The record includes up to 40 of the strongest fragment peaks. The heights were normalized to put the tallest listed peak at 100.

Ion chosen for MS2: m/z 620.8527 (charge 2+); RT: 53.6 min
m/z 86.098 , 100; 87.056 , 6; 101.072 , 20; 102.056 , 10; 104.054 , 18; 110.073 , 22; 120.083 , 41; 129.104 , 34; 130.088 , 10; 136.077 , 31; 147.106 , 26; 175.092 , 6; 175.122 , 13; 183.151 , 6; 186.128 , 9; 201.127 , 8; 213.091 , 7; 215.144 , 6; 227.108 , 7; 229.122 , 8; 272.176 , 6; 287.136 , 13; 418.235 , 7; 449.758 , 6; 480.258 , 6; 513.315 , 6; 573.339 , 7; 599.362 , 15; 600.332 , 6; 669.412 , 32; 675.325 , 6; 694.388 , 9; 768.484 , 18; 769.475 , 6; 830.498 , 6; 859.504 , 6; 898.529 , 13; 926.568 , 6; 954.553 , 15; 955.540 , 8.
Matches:
#1 TGQWVGVQLPR, probability 0.99
PTMs: none; Theoretical neutral mass: 1239.6724 Da; Share of listed intensity explained: 38%; Backbone bonds with an ion: 6 of 10; Protein's organism: Homo sapiens; Cleavage: one end was not made by the enzyme; Order taken from the database: T1-Q3, G6-V7, Q8-L9
Peak assignments: imm L/I = 86.098, imm Q = 101.072, y1 = 175.122, y2 = 272.176, b3 = 287.136, y4 = 513.315, y6 = 669.412, y7 = 768.484, y8 = 954.553

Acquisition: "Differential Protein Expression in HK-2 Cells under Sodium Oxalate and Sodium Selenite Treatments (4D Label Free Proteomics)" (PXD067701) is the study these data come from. The sample was taken from Homo sapiens. Human proximal tubular HK-2 cells were exposed to sodium oxalate (with sodium selenite also studied) to investigate oxalate-induced injury and ferroptosis by label-free proteomics. These runs hold untreated HK-2 cells and sodium oxalate-treated cells, three replicates each. Sample details: strain: HK-2; material: cells; treatment: sodium oxalate. Enzyme: trypsin. Spectra were acquired by HCD fragmentation; the instrument was Q Exactive.